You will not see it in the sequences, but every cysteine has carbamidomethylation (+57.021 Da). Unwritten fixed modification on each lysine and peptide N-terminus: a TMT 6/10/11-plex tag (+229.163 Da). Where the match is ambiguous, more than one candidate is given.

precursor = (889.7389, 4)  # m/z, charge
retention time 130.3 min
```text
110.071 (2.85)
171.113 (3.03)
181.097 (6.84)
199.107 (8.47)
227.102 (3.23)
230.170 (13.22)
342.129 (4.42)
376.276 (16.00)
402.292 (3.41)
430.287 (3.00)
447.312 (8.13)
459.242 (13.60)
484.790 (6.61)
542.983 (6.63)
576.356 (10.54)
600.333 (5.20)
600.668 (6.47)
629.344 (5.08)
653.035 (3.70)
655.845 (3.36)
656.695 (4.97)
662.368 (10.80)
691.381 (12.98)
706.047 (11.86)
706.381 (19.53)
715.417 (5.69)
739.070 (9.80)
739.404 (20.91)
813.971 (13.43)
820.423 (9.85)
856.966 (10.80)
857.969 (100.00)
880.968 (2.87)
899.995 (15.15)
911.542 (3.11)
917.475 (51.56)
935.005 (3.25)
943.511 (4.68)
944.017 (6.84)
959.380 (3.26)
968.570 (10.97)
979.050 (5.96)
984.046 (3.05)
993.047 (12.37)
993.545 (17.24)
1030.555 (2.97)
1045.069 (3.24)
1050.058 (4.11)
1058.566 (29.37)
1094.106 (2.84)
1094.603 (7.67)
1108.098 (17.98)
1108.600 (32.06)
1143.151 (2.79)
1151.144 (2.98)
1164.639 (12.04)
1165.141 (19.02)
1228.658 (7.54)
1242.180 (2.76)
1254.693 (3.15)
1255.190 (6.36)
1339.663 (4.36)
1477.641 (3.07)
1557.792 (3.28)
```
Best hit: RVATPVDWKDGDSVMVLPTIPEDEAK [99%]
Modified residues: only the fixed ones; Calculated mass: 3554.9263 Da; Cleavages seen: 15 of 25; Species: Felis catus; Order not fixed by the main ion series: R1-D7, W8-D10, G11-D12, P18-T19
Assigned peaks:
- 171.113: int. VA
- 181.097: int. TP-H2O
- 199.107: int. TP
- 227.102: int. PE
- 230.170: whole tag
- 342.129: int. PED
- 376.276: y1
- 430.287: y2-NH3
- 447.312: y2
- 459.242: y6²⁺
- 484.790: b7²⁺
- 542.983: b10³⁺
- 576.356: y3
- 600.333: b12³⁺
- 600.668: b12³⁺ M+1
- 629.344: b13³⁺
- 662.368: b14³⁺
- 691.381: y4
- 706.047: b15³⁺
- 706.381: b15³⁺ M+1
- 739.070: b16³⁺
- 739.404: b16³⁺ M+1
- 813.971: b10²⁺
- 820.423: y5
- 899.995: b12²⁺
- 917.475: y6
- 935.005: b13-NH3²⁺
- 943.511: b13²⁺
- 944.017: b13²⁺ M+1
- 968.570: b7
- 984.046: b14-H2O²⁺
- 993.047: b14²⁺
- 993.545: b14²⁺ M+1
- 1030.555: y7
- 1050.058: b15-NH3²⁺
- 1058.566: b15²⁺
- 1108.098: b16²⁺
- 1108.600: b16²⁺ M+1
- 1164.639: b17²⁺
- 1165.141: b17²⁺ M+1
- 1228.658: y9
- 1254.693: b19-H2O²⁺
- 1255.190: b19-H2O²⁺ M+1

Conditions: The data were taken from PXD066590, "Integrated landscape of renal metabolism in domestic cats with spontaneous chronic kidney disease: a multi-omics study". The sample material stems from Felis catus. Sample details: material: kidney medulla. Protein cleavage by trypsin. Instrument: Orbitrap Fusion Lumos.